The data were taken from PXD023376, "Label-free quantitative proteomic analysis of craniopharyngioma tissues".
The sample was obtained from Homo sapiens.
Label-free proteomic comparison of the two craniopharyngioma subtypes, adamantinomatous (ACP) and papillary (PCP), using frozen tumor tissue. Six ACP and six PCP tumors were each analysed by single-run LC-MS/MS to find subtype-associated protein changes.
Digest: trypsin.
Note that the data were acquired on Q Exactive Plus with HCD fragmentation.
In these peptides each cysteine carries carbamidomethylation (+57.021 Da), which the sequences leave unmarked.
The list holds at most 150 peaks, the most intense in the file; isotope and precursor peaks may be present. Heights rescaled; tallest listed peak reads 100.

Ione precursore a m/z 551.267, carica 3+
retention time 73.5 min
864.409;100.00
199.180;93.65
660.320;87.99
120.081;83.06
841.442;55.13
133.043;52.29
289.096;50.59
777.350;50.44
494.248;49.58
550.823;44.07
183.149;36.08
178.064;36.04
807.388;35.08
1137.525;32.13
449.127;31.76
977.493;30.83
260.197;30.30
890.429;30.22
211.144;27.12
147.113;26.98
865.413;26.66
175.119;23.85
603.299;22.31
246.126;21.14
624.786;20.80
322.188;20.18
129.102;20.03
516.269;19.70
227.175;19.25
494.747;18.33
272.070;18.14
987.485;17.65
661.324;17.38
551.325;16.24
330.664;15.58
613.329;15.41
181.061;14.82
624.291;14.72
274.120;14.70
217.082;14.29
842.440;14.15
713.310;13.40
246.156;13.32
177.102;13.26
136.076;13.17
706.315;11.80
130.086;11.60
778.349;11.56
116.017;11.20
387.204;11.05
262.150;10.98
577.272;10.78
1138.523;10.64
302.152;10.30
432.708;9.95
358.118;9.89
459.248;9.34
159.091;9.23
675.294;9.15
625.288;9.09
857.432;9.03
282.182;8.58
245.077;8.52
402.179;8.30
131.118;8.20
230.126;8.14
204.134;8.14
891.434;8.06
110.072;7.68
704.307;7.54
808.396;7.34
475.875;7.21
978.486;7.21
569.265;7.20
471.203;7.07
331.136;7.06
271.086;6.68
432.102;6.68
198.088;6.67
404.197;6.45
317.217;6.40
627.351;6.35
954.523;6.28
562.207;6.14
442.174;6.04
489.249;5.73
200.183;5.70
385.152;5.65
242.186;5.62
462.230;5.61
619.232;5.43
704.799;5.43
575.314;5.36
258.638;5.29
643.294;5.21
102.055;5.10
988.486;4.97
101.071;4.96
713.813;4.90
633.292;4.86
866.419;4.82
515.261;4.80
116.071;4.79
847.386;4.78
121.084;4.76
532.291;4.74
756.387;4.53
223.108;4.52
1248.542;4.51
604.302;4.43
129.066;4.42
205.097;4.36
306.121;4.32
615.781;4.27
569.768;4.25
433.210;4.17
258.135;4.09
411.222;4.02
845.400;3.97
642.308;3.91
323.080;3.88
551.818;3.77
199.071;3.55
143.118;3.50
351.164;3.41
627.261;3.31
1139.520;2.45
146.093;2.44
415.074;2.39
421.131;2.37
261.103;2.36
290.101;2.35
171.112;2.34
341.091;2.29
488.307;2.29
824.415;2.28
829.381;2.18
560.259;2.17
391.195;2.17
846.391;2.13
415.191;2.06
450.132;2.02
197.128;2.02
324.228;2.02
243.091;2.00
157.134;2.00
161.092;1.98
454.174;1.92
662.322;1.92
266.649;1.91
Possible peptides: {"LLCQCLGFGSGHFR": "99%"}
Mods: only the fixed ones
Explained intensity: 55%
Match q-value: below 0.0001
Organism: Homo sapiens
Precursor neutral mass: 1650.779 Da
Peak labels:
- 101.071: imm. Q
- 110.072: imm. H
- 120.081: imm. F
- 121.084: imm. F+i
- 133.043: imm. C(cam)
- 143.118: LG-CO internal
- 171.112: LG internal
- 175.119: y1
- 177.102: GF-CO internal
- 199.180: a2
- 200.183: a2+i
- 205.097: GF internal
- 227.175: b2
- 230.126: y3(2+)
- 246.126: LC-CO internal
- 258.638: y4(2+)
- 261.103: CQ-CO internal
- 274.120: LC internal
- 289.096: CQ internal
- 290.101: CQ internal+i
- 302.152: y5(2+)
- 322.188: y2
- 330.664: y6(2+)
- 387.204: b3
- 402.179: LCQ internal
- 404.197: y7(2+)
- 432.708: y8(2+)
- 433.210: y8(2+)+i
- 449.127: CQC internal
- 450.132: CQC internal+i
- 459.248: y3
- 475.875: y12(3+)
- 489.249: y9(2+)
- 515.261: b4
- 516.269: y4
- 560.259: y10-H2O(2+)
- 562.207: LCQC internal
- 569.265: y10(2+)
- 569.768: y10(2+)+i
- 603.299: y5
- 604.302: y5+i
- 624.291: y11-H2O(2+)
- 624.786: y11-NH3(2+)
- 625.288: y11-NH3(2+)+i
- 633.292: y11(2+)
- 642.308: y6-H2O
- 643.294: y6-NH3
- 660.320: y6
- 661.324: y6+i
- 662.322: y6+2i
- 675.294: b5
- 704.307: y12-H2O(2+)
- 704.799: y12-NH3(2+)
- 713.310: y12(2+)
- 713.813: y12(2+)+i
- 807.388: y7
- 808.396: y7+i
- 845.400: b7
- 847.386: y8-NH3
- 864.409: y8
- 865.413: y8+i
- 866.419: y8+2i
- 977.493: y9
- 1137.525: y10
- 1138.523: y10+i
- 1139.520: y10+2i